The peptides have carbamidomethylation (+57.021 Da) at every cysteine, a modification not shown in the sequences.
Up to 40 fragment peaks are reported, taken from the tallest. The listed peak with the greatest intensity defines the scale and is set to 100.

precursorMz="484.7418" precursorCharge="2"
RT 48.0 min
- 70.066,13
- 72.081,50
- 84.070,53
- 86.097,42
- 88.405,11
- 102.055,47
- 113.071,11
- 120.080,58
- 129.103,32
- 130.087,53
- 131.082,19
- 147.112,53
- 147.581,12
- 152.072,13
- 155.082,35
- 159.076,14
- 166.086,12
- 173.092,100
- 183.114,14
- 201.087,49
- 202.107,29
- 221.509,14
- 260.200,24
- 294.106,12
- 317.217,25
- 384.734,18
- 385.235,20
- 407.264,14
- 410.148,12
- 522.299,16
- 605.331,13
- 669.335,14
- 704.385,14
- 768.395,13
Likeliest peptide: AEVM[Oxidation]DFIK
Match probability: 99%
Modifications: oxidation on M4 | Formula: C43H69N9O14S | Monoisotopic mass: 967.4685 Da | Precursor mass error: +0.6 ppm | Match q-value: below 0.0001 | Protein match: Glycine--tRNA ligase beta subunit (glyS, Q04JM8) | Protein positions: 520-527
Ions assigned: y1 147.112; y2 260.200; y3 407.264; y4 522.299; y5 669.335; y6 768.395; b2 201.087; y1-H2O 129.103; y1-NH3 130.087; y5-CH4SO 605.331; a2 173.092; V immonium 72.081; L/I immonium 86.097; E immonium 102.055; F immonium 120.080

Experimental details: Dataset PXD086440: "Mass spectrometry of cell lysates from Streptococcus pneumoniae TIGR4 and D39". The study's record names Streptococcus pneumoniae TIGR4 and Streptococcus pneumoniae D39. Experimental condition: strain: TIGR4; genotype: wild type; material: cell lysate; extract: size-exclusion fractions 4-5, >10 kDa, SDS-PAGE band. Proteolysis was carried out with trypsin. For these measurements the instrument was Q Exactive HF.